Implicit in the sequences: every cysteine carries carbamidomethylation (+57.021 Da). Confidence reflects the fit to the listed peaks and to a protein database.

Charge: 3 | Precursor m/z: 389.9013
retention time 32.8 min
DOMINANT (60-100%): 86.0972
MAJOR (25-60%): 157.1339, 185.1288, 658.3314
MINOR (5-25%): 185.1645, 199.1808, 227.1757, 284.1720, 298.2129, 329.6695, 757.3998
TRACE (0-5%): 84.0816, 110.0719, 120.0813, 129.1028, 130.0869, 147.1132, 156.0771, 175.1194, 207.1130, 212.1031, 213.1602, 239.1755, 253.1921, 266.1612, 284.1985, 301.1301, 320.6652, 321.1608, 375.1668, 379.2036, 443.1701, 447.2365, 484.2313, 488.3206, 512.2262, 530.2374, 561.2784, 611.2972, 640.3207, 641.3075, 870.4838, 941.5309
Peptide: ILAIVPNYHK
Conf.: almost certain
Modified residues: none | Chemical formula: C56H90N14O13 | Calculated monoisotopic mass: 1166.6812 Da | Explained intensity: 92% | Bonds covered: 8 of 9 | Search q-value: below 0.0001 | Protein's organism: Photorhabdus laumondii | Stretches of unproven order: none
Interpreted peaks:
86.0972 imm(L/I)
658.3314 y5
185.1288 int(LA)
157.1339 int(LA-CO)
199.1808 a2
298.2129 b3
757.3998 y6
329.6695 y5²⁺
227.1757 b2
284.1720 y2
185.1645 int(IV-CO)
512.2262 int(PNYH)
447.2365 y3
379.2036 y6²⁺
561.2784 y4
110.0719 imm(H)
266.1612 y2-H2O
375.1668 int(PNY)
147.1132 y1
84.0816 imm(K-NH3)
870.4838 y7
212.1031 int(PN)
129.1028 y1-H2O
641.3075 y5-NH3
213.1602 int(IV)
301.1301 int(YH)
284.1985 int(AIV)
130.0869 y1-NH3

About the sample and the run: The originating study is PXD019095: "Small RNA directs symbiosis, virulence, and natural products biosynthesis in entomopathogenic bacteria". Organism(s): Photorhabdus laumondii. The digest was prepared with trypsin. The measurements were made on Q Exactive.